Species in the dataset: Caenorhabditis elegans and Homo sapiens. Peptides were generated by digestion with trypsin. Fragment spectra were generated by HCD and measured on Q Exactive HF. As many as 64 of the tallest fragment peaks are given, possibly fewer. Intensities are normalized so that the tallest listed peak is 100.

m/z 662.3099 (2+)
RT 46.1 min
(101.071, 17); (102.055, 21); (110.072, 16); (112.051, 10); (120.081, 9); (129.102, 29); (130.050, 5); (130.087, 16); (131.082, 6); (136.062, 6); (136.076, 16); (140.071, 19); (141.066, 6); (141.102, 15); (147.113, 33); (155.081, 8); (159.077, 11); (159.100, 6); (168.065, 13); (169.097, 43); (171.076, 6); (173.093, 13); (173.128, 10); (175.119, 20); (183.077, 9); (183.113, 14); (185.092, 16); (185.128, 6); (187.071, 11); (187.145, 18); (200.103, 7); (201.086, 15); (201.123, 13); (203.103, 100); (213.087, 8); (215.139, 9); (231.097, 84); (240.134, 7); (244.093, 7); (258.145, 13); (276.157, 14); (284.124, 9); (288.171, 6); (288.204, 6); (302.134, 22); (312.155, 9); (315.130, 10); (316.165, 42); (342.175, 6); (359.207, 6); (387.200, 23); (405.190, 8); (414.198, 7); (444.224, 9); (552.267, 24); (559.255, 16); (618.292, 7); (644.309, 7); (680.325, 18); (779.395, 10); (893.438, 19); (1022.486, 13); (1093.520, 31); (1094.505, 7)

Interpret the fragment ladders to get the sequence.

Neutral mass 1322.605 Da (precursor m/z 662.3099, 2+).

y series | from C-terminus | start H2O + H+ (19.018):
y1 147.113: +128.095 = K
y2 276.157: +129.044 = E
y4 552.267: +276.110 = possibly E + F (order not shown)
y5 680.325: +128.058 = Q
y6 779.395: +99.070 = V
y7 893.438: +114.043 = N
y8 1022.486: +129.048 = E
y9 1093.520: +71.034 = A
Mass difference, last y ion to MH+: 230.09 = possibly E + T, or M + V (order not shown)

Stepping through the b ions from the N-terminus, beginning from a proton (1.007):
b2 231.097: +230.090 = possibly E + T, or M + V (order not shown)
b3 302.134: +71.037 = A

The steps fix <230.090>AENVQ<276.110>EK, where a mass stands for residues that they leave open.

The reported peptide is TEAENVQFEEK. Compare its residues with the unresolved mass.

TE weighs 230.090, for the gap of 230.090.
FE weighs 276.111, for the gap of 276.110.
Whole peptide: calculated 1322.599 Da, measured 1322.605.

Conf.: 0.99
Interpreted peaks:
mz,ion
101.07,immonium Q
102.06,immonium E
120.08,immonium F
129.10,y_1-H2O
130.09,y_1-NH3
147.11,y_1
173.09,int EA-CO
183.08,int EA-H2O
201.09,int EA
203.10,a_2
213.09,b_2-H2O
231.10,b_2
244.09,int EN
258.15,y_2-H2O
276.16,y_2
284.12,b_3-H2O
302.13,b_3
315.13,int AEN
342.18,int NVQ
414.20,int AENV
552.27,y_4
680.33,y_5
779.40,y_6
893.44,y_7
1022.49,y_8
1093.52,y_9